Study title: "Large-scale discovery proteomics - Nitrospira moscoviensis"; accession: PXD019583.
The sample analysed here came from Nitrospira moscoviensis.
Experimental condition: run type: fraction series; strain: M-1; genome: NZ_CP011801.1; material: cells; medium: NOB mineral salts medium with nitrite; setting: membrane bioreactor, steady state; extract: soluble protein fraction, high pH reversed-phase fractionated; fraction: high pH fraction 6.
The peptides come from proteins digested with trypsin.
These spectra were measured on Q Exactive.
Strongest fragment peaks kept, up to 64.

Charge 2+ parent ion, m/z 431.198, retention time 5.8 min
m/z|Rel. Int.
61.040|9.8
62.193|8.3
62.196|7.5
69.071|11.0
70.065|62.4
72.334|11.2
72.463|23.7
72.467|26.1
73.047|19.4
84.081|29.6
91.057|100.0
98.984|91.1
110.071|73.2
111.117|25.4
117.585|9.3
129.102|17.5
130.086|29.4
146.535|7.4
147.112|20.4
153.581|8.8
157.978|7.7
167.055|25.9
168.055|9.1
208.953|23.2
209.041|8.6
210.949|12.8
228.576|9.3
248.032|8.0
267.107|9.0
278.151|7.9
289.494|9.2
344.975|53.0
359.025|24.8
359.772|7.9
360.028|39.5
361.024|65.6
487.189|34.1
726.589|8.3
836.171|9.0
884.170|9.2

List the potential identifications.
1. HEGYPMK (98%)

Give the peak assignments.
70.065: immonium P | 84.081: immonium K-NH3 | 110.071: immonium H | 129.102: y_1-H2O+ | 130.086: y_1-NH3+ | 147.112: y_1+ | 267.107: b_2+ | 278.151: y_2+ | 487.189: b_4+

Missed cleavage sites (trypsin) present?
Zero missed sites.